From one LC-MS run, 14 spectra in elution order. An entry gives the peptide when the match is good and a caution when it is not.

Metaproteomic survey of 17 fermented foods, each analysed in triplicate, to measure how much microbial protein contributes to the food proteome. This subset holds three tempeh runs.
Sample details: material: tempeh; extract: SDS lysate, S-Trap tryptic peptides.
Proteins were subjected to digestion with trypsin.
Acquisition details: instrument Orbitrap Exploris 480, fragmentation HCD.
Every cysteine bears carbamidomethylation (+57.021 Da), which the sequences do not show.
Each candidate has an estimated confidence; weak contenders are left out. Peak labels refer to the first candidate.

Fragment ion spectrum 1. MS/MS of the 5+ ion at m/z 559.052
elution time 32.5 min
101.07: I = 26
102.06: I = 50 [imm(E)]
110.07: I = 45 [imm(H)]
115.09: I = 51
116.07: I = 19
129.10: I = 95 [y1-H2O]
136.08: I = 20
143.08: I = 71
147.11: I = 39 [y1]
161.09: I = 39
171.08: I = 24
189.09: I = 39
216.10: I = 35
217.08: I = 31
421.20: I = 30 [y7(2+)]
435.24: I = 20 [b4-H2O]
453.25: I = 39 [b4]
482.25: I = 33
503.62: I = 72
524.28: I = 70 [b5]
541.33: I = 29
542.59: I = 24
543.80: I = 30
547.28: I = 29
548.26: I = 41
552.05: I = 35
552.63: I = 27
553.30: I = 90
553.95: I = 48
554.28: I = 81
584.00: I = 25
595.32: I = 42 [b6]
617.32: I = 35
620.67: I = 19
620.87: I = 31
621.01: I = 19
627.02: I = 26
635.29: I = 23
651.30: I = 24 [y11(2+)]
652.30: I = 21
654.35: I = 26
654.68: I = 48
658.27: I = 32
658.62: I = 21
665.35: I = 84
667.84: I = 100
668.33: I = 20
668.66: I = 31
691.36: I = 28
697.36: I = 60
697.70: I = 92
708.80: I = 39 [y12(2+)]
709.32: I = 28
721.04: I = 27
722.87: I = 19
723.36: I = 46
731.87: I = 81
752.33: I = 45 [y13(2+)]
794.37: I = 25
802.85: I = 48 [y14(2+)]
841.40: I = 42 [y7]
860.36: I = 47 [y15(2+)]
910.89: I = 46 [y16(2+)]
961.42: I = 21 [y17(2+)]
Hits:
#1 HTTIAASTSTTDTSDAN(+0.98)HHPTTEHEK (0.85)
Mods: deamidation on N17 | Backbone bonds with an ion: 12 of 25

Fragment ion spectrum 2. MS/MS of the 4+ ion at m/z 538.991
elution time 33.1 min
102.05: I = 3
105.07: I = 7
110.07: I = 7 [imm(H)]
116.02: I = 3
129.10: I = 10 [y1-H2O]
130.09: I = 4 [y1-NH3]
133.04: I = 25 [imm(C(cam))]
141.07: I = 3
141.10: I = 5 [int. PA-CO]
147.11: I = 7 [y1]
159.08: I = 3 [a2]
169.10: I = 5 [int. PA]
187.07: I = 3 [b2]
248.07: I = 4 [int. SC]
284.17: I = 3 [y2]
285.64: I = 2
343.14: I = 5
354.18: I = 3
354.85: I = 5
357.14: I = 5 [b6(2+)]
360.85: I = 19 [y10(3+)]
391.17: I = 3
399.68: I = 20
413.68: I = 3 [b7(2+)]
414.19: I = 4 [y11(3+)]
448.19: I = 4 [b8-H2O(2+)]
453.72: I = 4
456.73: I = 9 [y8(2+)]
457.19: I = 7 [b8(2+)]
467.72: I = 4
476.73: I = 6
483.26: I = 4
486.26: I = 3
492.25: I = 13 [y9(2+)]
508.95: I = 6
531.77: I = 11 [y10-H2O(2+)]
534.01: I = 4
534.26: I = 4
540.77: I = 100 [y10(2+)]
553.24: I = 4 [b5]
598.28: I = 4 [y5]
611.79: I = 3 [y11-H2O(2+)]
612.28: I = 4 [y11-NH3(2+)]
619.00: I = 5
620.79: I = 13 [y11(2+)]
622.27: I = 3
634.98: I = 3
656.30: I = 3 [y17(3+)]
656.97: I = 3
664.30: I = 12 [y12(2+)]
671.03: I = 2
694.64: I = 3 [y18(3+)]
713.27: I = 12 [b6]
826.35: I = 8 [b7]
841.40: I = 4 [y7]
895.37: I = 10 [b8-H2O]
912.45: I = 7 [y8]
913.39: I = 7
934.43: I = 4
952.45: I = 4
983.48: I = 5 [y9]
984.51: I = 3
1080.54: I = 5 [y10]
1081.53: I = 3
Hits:
#1 AN(+0.98)THQCLSCPAASRPGCHK (0.95)
Mods: deamidation on N2 | Backbone bonds with an ion: 13 of 18

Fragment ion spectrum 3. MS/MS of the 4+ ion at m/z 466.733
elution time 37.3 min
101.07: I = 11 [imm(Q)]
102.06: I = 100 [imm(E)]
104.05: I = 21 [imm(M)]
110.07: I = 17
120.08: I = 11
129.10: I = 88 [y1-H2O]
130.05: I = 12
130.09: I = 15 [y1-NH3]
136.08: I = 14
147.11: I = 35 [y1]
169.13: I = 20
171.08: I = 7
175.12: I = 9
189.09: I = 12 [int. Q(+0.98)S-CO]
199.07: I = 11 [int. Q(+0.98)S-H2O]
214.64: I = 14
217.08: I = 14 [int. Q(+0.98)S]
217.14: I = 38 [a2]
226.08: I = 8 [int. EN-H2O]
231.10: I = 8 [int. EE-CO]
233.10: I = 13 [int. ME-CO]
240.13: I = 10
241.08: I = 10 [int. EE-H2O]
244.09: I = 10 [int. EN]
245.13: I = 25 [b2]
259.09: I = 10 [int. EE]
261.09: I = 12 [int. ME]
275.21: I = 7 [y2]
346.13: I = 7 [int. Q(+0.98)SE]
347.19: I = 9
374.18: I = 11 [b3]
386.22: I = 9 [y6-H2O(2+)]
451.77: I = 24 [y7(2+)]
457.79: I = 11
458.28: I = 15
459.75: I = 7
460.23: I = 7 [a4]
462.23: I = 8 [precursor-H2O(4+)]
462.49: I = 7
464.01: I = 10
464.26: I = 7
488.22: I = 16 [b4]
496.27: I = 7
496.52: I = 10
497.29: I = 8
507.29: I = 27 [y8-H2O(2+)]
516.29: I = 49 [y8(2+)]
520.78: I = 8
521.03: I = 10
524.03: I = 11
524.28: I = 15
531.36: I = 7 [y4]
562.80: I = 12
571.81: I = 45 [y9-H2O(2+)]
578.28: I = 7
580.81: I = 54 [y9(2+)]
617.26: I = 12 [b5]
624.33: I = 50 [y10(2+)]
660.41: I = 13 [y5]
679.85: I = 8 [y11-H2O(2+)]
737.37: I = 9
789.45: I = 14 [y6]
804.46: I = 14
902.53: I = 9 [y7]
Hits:
#1 IMENQ(+0.98)SEELEEKQKK (0.45)
#2 IMEN(+0.98)QSEELEEKQKK (0.35)
#3 IMENQSEELEEKQKK isolated at M+1 (0.15)

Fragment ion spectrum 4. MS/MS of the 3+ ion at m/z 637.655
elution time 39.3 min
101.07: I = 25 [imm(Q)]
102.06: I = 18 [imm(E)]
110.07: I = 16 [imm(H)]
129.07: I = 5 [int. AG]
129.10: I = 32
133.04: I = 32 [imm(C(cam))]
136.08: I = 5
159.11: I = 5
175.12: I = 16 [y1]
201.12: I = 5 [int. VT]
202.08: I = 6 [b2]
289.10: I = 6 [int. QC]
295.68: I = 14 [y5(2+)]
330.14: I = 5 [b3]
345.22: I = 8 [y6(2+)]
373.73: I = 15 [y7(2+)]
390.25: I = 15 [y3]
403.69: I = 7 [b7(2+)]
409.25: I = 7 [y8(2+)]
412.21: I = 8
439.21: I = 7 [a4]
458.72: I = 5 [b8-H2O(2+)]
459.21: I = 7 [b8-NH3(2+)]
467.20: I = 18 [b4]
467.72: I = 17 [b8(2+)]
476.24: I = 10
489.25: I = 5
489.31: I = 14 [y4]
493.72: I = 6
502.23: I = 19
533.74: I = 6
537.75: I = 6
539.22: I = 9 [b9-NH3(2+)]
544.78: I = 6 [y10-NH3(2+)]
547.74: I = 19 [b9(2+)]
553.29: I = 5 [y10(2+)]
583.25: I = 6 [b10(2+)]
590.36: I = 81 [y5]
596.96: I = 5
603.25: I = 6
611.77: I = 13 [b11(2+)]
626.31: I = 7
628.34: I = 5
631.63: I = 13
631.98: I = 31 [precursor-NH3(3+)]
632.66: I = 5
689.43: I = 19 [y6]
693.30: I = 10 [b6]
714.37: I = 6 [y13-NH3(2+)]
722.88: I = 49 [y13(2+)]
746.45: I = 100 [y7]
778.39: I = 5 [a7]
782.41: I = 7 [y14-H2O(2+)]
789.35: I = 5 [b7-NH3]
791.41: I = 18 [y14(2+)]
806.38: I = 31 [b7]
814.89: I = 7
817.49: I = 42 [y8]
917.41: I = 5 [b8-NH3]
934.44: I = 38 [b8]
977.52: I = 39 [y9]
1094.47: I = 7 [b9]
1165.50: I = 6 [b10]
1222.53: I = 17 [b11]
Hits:
#1 NSQHPELQCAGVTVSKR (0.99)
Mods: only the fixed ones | Backbone bonds with an ion: 13 of 16

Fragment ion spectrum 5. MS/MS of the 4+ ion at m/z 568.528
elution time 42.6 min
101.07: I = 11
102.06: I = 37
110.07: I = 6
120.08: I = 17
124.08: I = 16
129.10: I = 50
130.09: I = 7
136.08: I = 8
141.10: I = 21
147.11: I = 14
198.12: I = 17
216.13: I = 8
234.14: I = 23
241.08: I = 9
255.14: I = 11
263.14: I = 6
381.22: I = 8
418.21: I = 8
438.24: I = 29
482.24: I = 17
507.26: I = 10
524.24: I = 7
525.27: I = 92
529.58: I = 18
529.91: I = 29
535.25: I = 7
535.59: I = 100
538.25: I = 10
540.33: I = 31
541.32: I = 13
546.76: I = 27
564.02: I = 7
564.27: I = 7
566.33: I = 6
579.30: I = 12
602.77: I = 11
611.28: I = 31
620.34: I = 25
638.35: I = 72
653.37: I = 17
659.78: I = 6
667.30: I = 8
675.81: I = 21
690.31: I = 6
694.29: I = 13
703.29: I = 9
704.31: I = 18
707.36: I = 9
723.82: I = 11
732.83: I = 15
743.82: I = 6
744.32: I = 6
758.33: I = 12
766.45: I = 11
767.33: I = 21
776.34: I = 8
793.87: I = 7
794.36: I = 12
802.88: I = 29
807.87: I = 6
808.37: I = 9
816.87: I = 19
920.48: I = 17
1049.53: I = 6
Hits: no reliable match

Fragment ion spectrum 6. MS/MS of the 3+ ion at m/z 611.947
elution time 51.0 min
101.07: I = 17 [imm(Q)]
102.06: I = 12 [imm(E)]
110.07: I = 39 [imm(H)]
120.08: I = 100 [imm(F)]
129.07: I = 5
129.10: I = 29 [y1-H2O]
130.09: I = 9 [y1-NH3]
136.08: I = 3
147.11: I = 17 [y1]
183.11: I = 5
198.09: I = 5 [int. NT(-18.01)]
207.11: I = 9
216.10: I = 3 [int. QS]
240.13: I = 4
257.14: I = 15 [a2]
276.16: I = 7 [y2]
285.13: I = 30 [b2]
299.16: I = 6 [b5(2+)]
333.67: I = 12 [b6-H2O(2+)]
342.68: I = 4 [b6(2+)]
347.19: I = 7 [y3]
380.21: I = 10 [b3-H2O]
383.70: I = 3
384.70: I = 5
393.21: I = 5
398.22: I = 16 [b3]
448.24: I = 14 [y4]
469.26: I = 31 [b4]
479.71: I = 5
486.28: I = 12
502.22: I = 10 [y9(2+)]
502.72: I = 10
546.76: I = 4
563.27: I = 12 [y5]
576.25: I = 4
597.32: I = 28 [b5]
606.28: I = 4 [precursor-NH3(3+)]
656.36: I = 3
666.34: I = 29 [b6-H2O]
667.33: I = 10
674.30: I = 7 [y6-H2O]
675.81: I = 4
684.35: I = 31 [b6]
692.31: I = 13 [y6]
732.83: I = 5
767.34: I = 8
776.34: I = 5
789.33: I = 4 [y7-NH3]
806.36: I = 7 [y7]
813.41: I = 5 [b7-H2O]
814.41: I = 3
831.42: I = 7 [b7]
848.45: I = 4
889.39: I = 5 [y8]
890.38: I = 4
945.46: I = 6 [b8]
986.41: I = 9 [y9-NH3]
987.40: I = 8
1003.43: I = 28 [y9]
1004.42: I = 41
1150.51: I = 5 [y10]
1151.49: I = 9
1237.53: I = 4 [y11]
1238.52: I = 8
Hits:
#1 HFLAQSFNT(-18.01)NEDTAEK (0.90)
Mods: dehydration on T9 | Backbone bonds with an ion: 14 of 15

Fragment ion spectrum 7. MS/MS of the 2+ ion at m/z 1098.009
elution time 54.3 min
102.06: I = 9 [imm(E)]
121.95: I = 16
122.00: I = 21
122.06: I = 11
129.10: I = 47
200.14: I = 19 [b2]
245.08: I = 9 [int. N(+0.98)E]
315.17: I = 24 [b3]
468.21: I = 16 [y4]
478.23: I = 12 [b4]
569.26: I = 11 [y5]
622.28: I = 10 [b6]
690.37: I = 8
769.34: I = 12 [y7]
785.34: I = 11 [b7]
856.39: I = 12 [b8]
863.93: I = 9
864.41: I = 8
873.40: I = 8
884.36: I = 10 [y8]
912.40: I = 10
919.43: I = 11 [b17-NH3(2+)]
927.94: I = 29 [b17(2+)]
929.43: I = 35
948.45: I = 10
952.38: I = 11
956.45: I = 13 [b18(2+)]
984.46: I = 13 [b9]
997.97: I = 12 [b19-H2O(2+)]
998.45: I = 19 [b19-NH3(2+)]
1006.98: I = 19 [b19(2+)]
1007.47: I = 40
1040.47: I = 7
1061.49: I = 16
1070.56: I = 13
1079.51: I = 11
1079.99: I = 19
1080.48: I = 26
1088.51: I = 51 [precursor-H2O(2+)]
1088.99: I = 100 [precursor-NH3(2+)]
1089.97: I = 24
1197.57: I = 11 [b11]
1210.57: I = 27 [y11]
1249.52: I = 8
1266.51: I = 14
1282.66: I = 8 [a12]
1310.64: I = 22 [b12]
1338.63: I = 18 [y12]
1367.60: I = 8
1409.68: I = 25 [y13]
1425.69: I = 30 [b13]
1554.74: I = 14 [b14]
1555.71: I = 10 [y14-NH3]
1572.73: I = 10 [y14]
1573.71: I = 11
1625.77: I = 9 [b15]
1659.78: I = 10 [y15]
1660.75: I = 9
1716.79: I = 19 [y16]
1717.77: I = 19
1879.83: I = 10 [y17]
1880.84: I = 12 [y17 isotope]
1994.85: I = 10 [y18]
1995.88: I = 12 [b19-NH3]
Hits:
#1 AKDYGSYAQGRIN(+0.98)EATQGTY isolated at M+1 (0.90)
Mods: deamidation on N13 | Backbone bonds with an ion: 17 of 19

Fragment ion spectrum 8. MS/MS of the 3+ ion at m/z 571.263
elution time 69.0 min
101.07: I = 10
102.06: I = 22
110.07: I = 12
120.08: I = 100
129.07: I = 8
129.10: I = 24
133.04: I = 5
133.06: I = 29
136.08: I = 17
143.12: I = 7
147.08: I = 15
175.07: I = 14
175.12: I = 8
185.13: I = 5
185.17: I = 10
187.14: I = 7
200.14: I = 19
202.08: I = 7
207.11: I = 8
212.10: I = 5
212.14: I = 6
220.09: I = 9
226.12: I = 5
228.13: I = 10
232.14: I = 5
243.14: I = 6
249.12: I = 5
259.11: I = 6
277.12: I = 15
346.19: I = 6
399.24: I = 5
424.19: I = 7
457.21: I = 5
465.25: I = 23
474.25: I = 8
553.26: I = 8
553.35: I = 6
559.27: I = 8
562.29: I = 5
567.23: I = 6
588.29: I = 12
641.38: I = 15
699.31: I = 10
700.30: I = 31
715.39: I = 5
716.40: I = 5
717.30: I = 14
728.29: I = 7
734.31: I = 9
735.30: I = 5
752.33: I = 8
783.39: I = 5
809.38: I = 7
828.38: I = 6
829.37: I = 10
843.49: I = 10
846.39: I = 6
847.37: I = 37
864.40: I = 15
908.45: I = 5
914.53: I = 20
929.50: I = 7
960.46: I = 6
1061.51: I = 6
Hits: no reliable match

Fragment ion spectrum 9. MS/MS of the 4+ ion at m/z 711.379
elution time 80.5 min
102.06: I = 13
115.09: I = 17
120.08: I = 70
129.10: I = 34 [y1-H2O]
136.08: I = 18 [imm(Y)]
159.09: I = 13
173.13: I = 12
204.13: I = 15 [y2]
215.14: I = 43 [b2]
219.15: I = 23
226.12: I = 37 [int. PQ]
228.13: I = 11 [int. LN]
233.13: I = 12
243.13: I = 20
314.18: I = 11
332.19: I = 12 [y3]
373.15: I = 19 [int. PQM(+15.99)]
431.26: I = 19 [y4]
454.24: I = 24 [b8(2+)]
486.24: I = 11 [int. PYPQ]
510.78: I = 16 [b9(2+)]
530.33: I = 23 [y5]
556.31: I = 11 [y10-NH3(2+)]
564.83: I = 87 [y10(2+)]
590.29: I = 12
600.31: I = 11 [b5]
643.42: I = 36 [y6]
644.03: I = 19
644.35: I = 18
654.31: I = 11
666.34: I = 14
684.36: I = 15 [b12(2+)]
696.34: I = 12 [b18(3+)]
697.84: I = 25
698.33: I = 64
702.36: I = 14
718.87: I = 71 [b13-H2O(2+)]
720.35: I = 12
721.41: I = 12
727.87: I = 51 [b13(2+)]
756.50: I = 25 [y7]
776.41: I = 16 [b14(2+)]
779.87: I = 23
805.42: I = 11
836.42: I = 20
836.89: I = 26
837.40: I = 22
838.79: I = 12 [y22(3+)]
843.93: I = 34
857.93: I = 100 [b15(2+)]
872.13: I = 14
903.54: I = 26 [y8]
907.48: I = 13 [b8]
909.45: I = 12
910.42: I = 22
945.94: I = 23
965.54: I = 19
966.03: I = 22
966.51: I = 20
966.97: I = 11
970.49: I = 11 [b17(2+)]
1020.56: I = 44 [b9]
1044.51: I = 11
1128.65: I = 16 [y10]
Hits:
#1 TLNRN(+0.98)GLHLPSYSPYPQM(+15.99)IIVVQGK (0.85)
#2 TLN(+0.98)RNGLHLPSYSPYPQM(+15.99)IIVVQGK (0.10)
Localization is not certain.
Mods: deamidation on N5 and oxidation on M18 | Backbone bonds with an ion: 16 of 24

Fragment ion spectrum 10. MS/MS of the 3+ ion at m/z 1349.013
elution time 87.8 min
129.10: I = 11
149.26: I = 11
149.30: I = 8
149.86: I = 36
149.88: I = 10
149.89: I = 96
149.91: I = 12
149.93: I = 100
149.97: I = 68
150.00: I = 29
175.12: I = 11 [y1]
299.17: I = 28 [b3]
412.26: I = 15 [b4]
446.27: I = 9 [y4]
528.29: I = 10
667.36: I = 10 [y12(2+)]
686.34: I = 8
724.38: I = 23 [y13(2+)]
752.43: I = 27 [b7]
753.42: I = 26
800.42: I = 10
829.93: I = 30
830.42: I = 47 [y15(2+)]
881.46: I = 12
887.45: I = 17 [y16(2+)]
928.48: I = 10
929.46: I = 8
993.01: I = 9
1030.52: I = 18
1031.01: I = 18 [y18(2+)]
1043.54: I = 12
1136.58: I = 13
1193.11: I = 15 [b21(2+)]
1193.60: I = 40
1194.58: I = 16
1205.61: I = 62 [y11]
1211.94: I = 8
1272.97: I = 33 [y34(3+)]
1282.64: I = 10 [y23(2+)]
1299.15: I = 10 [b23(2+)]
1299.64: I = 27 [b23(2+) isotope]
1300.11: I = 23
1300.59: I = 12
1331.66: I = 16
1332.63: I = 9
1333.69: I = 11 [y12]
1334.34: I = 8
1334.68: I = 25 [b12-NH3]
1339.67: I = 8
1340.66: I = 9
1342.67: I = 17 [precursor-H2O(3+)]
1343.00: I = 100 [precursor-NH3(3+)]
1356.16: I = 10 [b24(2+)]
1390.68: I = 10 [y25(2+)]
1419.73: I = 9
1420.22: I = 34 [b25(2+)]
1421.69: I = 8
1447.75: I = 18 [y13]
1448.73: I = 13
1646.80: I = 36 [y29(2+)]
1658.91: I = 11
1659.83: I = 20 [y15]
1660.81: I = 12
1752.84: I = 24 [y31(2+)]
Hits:
#1 LNALKPDNRIESEGGFIETWNPN(+0.98)NKPFQCAGVALSR isolated at M+1 (0.80)

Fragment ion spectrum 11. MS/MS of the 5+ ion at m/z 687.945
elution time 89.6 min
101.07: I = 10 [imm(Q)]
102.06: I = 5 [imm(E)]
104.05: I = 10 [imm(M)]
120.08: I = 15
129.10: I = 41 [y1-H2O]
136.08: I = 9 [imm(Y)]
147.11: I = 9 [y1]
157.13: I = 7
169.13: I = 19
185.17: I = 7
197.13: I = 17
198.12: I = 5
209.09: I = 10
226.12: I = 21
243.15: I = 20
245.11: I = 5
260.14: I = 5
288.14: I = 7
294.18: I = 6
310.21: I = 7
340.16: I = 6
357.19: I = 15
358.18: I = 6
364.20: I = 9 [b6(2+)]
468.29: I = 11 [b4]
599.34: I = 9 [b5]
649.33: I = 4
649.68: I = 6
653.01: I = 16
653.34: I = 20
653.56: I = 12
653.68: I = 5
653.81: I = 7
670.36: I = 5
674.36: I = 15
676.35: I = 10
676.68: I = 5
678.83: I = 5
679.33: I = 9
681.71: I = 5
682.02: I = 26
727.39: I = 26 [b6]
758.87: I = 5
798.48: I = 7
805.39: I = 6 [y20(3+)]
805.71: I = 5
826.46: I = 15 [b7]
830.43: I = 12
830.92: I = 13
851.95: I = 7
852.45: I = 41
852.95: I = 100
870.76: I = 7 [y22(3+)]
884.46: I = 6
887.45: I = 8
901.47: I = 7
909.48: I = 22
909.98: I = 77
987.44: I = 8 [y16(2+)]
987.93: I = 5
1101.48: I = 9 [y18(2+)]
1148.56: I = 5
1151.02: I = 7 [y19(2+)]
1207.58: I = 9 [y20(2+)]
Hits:
#1 RTPLMQVPVLVDLN(+0.98)GNHLWVNCEQHYSSK (0.60)
#2 RTPLMQVPVLVDLNGN(+0.98)HLWVNCEQHYSSK (0.10)
#3 RTPLMQVPVLVDLNGNHLWVN(+0.98)CEQHYSSK (0.10)
Localization is not certain.

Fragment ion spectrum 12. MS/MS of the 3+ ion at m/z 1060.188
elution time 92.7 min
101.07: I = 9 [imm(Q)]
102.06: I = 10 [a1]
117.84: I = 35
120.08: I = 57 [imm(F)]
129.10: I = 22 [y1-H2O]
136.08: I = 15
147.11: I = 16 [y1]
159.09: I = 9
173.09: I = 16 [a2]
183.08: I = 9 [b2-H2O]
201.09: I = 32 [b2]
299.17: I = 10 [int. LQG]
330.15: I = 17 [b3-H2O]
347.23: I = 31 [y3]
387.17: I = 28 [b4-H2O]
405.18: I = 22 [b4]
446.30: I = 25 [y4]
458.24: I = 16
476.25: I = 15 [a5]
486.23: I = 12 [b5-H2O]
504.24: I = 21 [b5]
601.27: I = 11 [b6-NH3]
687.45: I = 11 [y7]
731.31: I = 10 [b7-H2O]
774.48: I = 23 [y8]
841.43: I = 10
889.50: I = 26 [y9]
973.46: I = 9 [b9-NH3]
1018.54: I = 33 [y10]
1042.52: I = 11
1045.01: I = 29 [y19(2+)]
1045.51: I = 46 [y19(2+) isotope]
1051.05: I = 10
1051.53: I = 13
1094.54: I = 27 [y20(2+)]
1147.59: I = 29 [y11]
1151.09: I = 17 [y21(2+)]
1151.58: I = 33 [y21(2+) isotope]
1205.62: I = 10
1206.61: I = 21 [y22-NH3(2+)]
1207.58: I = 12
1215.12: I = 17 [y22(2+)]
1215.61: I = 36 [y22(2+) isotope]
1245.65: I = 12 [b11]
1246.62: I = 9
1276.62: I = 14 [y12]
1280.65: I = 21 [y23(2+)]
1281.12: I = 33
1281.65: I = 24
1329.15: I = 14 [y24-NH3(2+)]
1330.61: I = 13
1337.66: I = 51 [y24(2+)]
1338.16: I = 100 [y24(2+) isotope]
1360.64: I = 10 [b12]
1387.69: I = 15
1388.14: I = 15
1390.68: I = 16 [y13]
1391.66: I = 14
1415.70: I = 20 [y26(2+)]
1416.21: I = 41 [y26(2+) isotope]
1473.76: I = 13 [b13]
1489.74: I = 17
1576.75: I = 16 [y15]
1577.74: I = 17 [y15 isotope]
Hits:
#1 EAFGVNMQIVRN(+0.98)LQGENEEEDSGAIVTVK isolated at M+1 (0.60)
#2 EAFGVNMQ(+0.98)IVRNLQGEN(+0.98)EEEDSGAIVTVK (0.15)
#3 EAFGVNMQ(+0.98)IVRNLQ(+0.98)GENEEEDSGAIVTVK (0.05)

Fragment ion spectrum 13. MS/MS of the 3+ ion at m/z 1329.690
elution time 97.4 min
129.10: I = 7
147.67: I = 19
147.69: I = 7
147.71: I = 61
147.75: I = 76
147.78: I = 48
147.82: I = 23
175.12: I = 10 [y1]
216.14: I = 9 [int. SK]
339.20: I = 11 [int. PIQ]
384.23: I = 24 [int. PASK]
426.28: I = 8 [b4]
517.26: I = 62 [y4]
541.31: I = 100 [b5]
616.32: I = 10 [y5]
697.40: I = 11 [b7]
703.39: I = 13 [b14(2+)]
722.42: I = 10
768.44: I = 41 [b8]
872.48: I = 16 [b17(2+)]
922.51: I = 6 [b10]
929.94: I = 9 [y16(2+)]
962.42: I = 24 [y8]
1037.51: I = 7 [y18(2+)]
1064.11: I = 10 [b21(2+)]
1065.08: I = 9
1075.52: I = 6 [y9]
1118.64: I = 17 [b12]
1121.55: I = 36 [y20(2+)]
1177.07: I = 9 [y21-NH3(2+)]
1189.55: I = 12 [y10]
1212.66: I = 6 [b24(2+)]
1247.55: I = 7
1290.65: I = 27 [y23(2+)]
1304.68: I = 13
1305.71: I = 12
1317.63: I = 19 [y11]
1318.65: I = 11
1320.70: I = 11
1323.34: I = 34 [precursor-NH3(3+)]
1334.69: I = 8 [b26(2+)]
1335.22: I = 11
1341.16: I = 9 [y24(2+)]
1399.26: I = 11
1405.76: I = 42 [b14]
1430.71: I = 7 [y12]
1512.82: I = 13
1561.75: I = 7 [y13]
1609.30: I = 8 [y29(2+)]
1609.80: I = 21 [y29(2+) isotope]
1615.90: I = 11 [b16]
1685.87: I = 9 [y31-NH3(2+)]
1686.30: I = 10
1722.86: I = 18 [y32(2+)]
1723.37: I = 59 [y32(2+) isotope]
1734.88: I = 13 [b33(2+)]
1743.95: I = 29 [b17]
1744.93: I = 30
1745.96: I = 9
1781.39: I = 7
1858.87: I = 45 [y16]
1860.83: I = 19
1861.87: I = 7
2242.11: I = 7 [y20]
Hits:
#1 GIRVN(+0.98)GVAPGPVWTPIQPASKPAEMIQNLGCEVPMNR isolated at M+2 (0.90)
Mods: deamidation on N5 | Backbone bonds with an ion: 21 of 36

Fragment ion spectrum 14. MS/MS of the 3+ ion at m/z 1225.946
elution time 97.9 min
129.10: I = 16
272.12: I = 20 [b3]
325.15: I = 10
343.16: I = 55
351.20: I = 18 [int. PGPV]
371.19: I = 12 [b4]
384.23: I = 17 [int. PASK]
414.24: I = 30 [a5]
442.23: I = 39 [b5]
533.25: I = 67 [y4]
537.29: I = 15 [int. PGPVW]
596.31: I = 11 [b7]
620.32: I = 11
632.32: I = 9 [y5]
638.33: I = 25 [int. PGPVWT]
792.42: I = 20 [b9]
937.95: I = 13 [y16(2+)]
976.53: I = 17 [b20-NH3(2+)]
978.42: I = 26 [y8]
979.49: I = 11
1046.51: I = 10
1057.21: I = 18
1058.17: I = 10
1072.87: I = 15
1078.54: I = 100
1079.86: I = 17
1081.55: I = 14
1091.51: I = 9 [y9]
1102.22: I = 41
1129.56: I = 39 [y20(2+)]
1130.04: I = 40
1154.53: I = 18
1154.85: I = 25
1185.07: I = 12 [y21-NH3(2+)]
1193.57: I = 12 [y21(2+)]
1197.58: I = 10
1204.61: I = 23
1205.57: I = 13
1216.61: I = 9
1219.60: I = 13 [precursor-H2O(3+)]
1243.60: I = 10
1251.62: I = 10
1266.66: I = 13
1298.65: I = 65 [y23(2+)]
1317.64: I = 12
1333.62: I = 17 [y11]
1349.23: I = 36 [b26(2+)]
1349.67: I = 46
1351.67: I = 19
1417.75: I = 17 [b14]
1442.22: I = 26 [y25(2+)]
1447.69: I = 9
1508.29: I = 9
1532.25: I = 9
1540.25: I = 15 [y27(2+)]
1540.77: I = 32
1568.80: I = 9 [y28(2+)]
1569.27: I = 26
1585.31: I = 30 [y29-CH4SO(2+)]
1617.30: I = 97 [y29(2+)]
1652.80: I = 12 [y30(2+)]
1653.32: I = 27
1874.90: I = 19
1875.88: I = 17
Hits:
#1 VN(+0.98)GVAPGPVWTPIQPASKPAEMIQNLGCEVPM(+15.99)NR isolated at M+1 (0.90)
Mods: deamidation on N2 and oxidation on M32 | Backbone bonds with an ion: 15 of 33